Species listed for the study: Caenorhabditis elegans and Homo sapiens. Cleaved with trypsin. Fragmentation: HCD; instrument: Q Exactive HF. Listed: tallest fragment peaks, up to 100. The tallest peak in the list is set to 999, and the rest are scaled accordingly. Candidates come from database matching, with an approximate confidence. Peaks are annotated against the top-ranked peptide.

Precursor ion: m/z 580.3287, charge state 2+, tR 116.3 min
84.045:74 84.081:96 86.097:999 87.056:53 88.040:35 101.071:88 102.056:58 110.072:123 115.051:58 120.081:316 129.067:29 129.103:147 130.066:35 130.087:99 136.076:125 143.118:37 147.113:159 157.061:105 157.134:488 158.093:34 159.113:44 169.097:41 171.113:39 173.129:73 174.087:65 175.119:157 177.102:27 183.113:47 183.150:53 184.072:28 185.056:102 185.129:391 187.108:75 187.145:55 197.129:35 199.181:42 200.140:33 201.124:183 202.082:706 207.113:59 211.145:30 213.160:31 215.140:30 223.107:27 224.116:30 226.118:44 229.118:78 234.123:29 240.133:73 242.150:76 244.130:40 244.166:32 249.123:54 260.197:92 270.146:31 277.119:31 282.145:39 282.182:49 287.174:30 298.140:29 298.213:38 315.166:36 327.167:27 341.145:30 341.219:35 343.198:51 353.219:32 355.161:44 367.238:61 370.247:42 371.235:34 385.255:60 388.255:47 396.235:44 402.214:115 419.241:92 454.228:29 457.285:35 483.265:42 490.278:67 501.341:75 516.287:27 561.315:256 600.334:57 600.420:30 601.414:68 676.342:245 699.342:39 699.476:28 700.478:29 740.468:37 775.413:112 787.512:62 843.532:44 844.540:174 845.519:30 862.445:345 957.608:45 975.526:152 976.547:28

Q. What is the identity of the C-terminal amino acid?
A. It is arginine (R).

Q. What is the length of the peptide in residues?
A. 11 residues in total.

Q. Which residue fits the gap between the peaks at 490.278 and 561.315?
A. It works out to 71.037, which fits alanine (A) (residue mass 71.037).

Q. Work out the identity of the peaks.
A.
  86.097 immonium L/I
  157.134 a2
  185.129 b2
  862.445 y8
  120.081 immonium F
  561.315 y5
  676.342 y6
  201.124 int. IS
  175.119 y1
  975.526 y9
  402.214 y3-17
  775.413 y7
  419.241 y3
  187.108 int. SV
  173.129 int. IS-28
  240.133 int. AAP
  490.278 y4
  367.238 b4-18
  183.113 int. IS-18
  159.113 int. SV-28
  355.161 int. DAAP
  169.097 int. AP
  298.213 b3
  88.040 immonium D
  158.093 y1-17

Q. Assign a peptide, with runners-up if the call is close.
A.
1) AIISVDAAPFR: secure

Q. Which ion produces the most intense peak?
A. m/z 86.097 is due to immonium L/I, that is, the immonium ion of leucine or isoleucine.

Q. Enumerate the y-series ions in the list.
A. y1, y3, y4, y5, y6, y7, y8 and y9.

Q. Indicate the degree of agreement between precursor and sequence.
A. The mass error is +2.7 ppm, as the calculated m/z is 580.3271.